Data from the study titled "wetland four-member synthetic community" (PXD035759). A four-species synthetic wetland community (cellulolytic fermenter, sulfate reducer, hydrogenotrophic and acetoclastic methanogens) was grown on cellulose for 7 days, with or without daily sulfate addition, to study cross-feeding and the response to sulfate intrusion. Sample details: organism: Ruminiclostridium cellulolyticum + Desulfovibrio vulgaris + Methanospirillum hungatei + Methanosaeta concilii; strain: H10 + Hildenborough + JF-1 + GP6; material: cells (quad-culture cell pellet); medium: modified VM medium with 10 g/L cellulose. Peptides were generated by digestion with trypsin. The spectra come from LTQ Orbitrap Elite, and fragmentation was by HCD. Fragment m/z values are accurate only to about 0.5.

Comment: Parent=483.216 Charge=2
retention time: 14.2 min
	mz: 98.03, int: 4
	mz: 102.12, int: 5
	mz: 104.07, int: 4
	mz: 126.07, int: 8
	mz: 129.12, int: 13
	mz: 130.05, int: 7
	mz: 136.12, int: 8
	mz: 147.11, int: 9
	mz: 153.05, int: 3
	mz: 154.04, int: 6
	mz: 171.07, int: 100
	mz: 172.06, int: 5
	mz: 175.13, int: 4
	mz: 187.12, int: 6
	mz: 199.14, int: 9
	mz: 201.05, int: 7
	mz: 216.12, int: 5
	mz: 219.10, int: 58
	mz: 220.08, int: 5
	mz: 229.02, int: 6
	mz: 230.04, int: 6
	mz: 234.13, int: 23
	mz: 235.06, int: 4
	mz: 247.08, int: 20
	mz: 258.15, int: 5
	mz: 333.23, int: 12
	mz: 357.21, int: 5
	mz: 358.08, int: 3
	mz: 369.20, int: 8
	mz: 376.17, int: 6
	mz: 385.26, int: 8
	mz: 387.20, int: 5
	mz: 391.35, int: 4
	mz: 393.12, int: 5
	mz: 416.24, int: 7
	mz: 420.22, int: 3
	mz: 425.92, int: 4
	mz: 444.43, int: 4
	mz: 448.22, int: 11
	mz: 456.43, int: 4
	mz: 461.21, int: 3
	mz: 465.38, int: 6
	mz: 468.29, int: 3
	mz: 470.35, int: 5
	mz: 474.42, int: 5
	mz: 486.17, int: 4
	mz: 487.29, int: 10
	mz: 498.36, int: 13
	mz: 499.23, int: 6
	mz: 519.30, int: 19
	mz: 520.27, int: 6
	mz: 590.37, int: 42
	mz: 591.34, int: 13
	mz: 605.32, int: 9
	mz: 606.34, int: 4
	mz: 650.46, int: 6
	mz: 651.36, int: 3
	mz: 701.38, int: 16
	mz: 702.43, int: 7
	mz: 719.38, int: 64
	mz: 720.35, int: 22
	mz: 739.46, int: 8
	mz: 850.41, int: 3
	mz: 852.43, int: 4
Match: DMEAADVSK
Estimated confidence: 99%
Elemental formula: C38H64N10O17S
Matched intensity: 49%
Source protein: SLH domain-containing protein (Ccel_3398, B8I1Q1)
Residues: 80-88
Organism: Ruminiclostridium cellulolyticum
Observed mass: 964.417 Da
Fragment matches: 104.07 immonium M, 129.12 y1-H2O, 147.11 y1, 219.10 a2, 229.02 b2-H2O, 234.13 y2, 247.08 b2, 333.23 y3, 376.17 b3, 448.22 y4, 519.30 y5, 520.27 y5 iso1, 590.37 y6, 591.34 y6 iso1, 701.38 y7-H2O, 719.38 y7, 720.35 y7 iso1, 850.41 y8